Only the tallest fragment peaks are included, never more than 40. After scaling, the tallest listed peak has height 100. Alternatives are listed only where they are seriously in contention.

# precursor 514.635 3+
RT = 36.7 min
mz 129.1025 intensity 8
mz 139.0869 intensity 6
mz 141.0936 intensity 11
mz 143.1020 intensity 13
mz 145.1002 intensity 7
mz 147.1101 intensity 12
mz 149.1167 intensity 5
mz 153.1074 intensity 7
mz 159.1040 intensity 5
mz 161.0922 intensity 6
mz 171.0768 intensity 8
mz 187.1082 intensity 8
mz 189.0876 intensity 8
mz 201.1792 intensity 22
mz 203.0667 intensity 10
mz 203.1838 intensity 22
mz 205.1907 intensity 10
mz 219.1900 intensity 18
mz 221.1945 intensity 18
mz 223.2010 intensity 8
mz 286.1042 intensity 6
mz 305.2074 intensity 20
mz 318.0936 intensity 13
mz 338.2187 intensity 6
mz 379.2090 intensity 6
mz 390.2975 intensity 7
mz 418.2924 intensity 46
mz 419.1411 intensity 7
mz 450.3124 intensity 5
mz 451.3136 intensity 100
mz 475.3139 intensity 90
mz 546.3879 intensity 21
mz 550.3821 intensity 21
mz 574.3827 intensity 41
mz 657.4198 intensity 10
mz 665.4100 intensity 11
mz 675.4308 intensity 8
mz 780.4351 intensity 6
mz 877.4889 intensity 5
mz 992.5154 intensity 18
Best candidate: (+304.21)-LGVTSDDVK(+304.21)
Match confidence: very high, 99%
Mods: an iTRAQ 8-plex tag on the N-terminus and an iTRAQ 8-plex tag on K9 | Molecular formula: C53[13C]14H116N16[15N]2O22 | Share of listed intensity explained: 66% | Bonds covered: 8 of 8 | Observed mass: 1540.883 Da | Residues the ladder does not order: none
Assignments:
161.0922  TS-CO internal
171.0768  TS-H2O internal
189.0876  TS internal
203.0667  SD internal
318.0936  SDD internal
390.2975  a1
418.2924  b1
419.1411  TSDD internal
451.3136  y1
475.3139  b2
546.3879  a3
550.3821  y2
574.3827  b3
657.4198  b4-H2O
665.4100  y3
675.4308  b4
780.4351  y4
877.4889  b6
992.5154  b7

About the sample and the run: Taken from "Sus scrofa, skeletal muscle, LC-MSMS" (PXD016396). The biological source of the sample is Sus scrofa domesticus. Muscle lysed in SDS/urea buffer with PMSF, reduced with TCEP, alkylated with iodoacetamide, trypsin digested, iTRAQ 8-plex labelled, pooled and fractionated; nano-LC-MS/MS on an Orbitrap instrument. Conditions of this sample: run type: fraction series; strain: Duroc x Landrace x Large White crossbred; material: longissimus dorsi skeletal muscle; multiplexed diets: control (1.31% lysine), lysine deficiency (0.83% lysine), lysine rescue, pooled reference; fraction: 8. Digestion: trypsin. Instrument: Orbitrap Fusion (fragmentation by HCD).